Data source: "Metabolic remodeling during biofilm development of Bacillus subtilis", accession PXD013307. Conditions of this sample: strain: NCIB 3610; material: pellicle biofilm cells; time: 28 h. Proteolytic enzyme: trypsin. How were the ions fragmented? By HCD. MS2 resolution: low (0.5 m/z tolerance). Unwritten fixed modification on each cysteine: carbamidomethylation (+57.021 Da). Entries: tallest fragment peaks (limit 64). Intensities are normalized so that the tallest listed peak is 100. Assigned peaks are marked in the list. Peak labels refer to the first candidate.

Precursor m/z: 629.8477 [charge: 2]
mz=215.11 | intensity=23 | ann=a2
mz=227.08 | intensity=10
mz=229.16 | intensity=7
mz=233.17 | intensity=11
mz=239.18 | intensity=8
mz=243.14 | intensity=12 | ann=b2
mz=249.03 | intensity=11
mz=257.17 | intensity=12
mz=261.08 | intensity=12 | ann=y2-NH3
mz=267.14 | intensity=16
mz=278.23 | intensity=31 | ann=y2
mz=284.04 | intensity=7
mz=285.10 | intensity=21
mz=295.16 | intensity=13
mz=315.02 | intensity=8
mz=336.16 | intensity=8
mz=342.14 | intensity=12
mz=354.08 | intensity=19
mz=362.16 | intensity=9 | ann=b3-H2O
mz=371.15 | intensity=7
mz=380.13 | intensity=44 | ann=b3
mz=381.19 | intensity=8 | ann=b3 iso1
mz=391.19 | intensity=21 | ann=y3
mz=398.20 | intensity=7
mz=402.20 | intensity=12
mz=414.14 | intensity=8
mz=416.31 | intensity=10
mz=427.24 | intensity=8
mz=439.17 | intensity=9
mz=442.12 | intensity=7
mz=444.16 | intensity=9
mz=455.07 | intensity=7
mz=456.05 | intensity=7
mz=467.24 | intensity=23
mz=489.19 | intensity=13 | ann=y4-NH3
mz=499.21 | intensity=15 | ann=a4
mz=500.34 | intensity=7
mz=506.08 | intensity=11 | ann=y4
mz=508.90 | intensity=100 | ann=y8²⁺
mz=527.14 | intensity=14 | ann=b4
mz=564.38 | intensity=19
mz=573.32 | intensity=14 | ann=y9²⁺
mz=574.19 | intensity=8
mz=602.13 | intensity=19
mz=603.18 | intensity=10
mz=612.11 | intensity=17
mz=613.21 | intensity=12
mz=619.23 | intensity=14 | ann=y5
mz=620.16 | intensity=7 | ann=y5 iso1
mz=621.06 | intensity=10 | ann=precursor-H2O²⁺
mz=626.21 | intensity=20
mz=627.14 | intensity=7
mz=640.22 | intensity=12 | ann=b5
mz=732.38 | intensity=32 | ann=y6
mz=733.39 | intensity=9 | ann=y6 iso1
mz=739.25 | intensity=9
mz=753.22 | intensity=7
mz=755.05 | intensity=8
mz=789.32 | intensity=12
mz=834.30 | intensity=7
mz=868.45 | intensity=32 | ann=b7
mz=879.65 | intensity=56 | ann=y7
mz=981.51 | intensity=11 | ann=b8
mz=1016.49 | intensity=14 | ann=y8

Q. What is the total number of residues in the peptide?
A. 10 residues in total.

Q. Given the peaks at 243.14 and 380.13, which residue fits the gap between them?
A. The difference is 136.99, which corresponds to histidine (H), residue mass 137.06.

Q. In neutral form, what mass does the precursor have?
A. Multiplying (m/z − 1.00728) by 2 gives a neutral mass of 1257.681 Da.

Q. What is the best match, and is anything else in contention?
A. IEHFLLDIMK, probability 99%